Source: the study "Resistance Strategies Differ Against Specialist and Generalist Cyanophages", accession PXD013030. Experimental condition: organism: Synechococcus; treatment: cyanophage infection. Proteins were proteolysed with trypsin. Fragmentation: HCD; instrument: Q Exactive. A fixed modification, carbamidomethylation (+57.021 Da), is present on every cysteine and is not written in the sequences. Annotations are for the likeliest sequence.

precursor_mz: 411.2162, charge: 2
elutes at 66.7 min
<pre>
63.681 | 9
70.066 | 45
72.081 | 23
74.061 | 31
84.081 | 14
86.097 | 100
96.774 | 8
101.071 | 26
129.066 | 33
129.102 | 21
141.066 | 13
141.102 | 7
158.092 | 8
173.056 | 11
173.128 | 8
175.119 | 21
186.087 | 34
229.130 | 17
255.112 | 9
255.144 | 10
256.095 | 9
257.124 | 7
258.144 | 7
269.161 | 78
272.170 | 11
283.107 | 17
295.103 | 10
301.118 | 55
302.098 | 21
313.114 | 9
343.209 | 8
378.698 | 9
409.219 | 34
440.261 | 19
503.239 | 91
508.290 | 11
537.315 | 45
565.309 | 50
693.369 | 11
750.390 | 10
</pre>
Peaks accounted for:
y(1): 175.12
y(3): 409.22
y(4): 508.29
y(5): 565.31
y(7): 693.37
y(8): 750.39
b(2): 129.07
b(3): 186.09
b(4): 257.12
a(2): 101.07
a(3): 158.09
a(4): 229.13
imm. V: 72.08
Interpretation: AGGAGVSFR
How sure: 99%
Also possible: n/a
Modifications: none | Calculated monoisotopic mass: 820.4192 Da | Precursor error: -1.6 ppm | Neutral mass: 820.418 Da | Order not shown by the fragments: S7-F8